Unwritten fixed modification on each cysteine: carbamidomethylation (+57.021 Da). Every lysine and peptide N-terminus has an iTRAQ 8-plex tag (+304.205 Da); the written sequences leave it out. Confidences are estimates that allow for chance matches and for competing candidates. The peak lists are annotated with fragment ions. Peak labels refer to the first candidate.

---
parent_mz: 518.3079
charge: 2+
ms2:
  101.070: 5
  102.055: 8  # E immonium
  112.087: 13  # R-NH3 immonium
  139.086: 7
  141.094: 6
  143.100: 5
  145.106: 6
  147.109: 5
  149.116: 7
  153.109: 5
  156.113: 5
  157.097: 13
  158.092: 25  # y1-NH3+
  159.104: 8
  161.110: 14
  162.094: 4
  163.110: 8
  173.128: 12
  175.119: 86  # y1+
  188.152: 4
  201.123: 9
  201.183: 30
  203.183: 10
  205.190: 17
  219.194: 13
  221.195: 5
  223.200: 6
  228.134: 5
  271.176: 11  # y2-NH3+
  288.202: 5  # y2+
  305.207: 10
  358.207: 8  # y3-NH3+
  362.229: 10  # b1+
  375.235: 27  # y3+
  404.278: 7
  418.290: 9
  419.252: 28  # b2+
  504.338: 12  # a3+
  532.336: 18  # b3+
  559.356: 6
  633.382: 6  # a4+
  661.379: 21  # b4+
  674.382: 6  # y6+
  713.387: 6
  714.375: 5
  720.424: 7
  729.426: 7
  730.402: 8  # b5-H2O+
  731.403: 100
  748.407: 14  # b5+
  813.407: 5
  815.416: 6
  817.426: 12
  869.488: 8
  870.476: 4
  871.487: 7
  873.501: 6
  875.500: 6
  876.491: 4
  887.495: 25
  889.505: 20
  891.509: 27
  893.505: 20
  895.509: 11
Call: GGIESLR - 0.95
Modifications: only the fixed ones; Monoisotopic mass: 1034.6027 Da; Error: -1.4 ppm; Backbone bonds with an ion: 6 of 6; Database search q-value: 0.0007; Neutral mass: 1034.601 Da; Order taken from the database: none

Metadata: The sample is from Phaeodactylum tricornutum. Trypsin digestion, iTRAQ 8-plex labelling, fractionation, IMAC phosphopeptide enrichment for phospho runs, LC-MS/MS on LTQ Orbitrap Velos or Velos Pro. Experimental condition: material: cells. For digestion, trypsin was used. Which instrument? LTQ Orbitrap Velos.